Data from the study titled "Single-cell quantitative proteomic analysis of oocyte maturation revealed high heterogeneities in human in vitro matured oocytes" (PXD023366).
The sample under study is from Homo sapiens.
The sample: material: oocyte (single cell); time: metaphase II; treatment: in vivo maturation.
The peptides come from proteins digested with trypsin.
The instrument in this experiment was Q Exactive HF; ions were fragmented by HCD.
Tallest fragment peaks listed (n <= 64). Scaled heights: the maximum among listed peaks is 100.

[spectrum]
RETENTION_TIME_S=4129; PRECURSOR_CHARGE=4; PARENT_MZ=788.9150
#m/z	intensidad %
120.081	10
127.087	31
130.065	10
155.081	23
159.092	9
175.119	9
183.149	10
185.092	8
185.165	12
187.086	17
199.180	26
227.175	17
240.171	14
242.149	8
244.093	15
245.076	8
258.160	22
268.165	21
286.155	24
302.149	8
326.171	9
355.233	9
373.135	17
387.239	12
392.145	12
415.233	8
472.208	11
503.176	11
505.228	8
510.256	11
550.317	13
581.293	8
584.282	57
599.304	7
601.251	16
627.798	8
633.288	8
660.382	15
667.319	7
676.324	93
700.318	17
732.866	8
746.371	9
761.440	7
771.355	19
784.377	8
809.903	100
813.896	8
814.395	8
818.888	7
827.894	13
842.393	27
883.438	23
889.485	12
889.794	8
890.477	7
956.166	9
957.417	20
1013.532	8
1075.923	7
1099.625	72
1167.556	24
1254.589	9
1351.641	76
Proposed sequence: VWSLTGQVAEDRFPESHLPIQTPGAFLR picked at isotope +1 (0.60)
Explained peaks: {"120.081": "imm(F)", "159.092": "imm(W)", "175.119": "y1", "258.160": "a2", "286.155": "b2", "550.317": "y10++", "660.382": "y6", "889.485": "y8", "956.166": "y26+++", "1099.625": "y10"}